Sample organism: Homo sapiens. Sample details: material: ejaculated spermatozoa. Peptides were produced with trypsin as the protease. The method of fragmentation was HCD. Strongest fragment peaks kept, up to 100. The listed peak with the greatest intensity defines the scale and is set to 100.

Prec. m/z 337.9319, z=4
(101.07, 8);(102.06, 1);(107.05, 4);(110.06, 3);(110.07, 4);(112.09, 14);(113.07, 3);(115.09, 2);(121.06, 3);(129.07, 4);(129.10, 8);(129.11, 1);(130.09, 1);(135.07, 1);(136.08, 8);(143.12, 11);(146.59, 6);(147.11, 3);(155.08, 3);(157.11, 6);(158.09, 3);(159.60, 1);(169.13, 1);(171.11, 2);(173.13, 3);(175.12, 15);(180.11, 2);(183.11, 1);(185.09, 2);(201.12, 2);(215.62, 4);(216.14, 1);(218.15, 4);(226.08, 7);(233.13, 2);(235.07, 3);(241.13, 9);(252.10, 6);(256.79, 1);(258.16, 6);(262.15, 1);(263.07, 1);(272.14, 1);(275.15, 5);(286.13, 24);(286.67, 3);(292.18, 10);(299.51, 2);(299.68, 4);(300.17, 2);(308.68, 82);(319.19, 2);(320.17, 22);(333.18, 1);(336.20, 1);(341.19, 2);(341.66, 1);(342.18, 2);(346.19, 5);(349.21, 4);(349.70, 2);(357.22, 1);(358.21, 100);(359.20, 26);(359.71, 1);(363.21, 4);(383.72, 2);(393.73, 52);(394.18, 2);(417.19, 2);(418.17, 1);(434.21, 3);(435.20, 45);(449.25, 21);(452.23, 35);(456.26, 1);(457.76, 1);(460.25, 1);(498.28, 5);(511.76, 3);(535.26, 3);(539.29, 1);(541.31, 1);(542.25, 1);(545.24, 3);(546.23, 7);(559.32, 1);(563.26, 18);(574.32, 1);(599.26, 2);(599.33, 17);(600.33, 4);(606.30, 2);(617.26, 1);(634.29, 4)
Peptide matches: {"RYDQAVTRPSR": "confident"}
Chemical formula: C56H93N21O18
Theoretical neutral mass: 1347.7007 Da
Protein: IQ domain-containing protein N (IQCN, Q9H0B3)
Organism: Homo sapiens
Residues whose order the peaks leave open: R1-Y2
Explained peaks:
y1	175.12
y2	262.15
y3	359.20
y3(2+)	180.11
y4(2+)	258.16
y5(2+)	308.68
y6(2+)	358.21
y7(2+)	393.73
y8(2+)	457.76
b2	320.17
b3	435.20
b4	563.26
b5	634.29
y1-18	157.11
y1-17	158.09
y3-18	341.19
y3-17	342.18
y4-17	498.28
y5-17	599.33
y5-18(2+)	299.68
y5-17(2+)	300.17
y6-18(2+)	349.21
y6-17(2+)	349.70
y8-17(2+)	449.25
b3-18	417.19
b3-17	418.17
b4-18	545.24
b4-17	546.23
b5-17	617.26
a1	129.11
a2	292.18
a4	535.26
a5	606.30
int AV-28	143.12
int AV	171.11
int VT-28	173.13
int VT-18	183.11
int PS	185.09
int VT	201.12
int VTR	357.22
imm. Q	101.07
imm. R-17	112.09
imm. Y	136.08